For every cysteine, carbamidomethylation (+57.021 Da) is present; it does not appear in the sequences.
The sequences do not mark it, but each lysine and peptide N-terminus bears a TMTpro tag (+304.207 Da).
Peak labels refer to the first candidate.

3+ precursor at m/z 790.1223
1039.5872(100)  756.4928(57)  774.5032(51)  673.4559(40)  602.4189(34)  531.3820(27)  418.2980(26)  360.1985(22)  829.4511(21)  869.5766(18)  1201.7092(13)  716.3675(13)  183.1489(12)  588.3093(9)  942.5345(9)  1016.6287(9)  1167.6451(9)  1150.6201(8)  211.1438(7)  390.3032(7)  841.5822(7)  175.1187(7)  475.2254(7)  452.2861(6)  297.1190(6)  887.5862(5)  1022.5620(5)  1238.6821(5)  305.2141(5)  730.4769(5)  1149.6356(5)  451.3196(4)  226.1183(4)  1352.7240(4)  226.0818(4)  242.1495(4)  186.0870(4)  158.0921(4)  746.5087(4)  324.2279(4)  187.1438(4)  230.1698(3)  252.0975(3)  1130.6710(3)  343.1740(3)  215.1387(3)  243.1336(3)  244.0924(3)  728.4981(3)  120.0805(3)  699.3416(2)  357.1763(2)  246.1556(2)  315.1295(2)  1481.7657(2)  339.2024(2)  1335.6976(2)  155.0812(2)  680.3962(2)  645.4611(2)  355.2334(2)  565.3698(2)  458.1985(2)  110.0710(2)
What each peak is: 175.1187 y1 +R; 246.1556 y2 +A; 360.1985 y3 +N; 475.2254 y4 +D; 588.3093 y5 +I; 716.3675 y6 +Q; 829.4511 y7 +L; 942.5345 y8 +I; 1039.5872 y9 +P; 1167.6451 y10 +Q; 1238.6821 y11 +A; 1352.7240 y12 +N; 1481.7657 y13 +E; 418.2980 b1 +I; 531.3820 b2 +I; 602.4189 b3 +A; 673.4559 b4 +A; 774.5032 b5 +T; 887.5862 b6 +I; 1016.6287 b7 +E; 1130.6710 b8 +N; 1201.7092 b9 +A; 158.0921 y1-17; 343.1740 y3-17; 458.1985 y4-17; 699.3416 y6-17; 1022.5620 y9-17; 1149.6356 y10-18; 1150.6201 y10-17; 1335.6976 y12-17; 756.4928 b5-18; 869.5766 b6-18; 390.3032 a1; 645.4611 a4; 746.5087 a5; 183.1489 int(PI-28); 186.0870 int(NA); 187.1438 int(TI-28); 211.1438 int(PI); 215.1387 int(TI); 226.0818 int(EN-18); 226.1183 int(QP); 242.1495 int(LQ); 243.1336 int(IE); 244.0924 int(EN); 297.1190 int(ENA-18); 315.1295 int(ENA); 324.2279 int(PIL); 339.2024 int(QPI); 355.2334 int(ILQ); 357.1763 int(IEN); 452.2861 int(QPIL); 565.3698 int(PILQI); 680.3962 int(PILQID); 305.2141 whole tag
Match: IIAATIENAQPILQIDNAR (99%)
PTMs: only the fixed ones
Precursor error: +0.2 ppm
Explained intensity: 95%
Neutral mass: 2367.345 Da
Order not fixed by the main ion series: none

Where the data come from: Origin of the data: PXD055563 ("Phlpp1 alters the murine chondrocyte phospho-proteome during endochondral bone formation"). Sample from Mus musculus. Sample conditions: material: chondrocytes; extract: total protein (unenriched); fraction: 01. Digested with trypsin. The measurements were made on Orbitrap Fusion Lumos.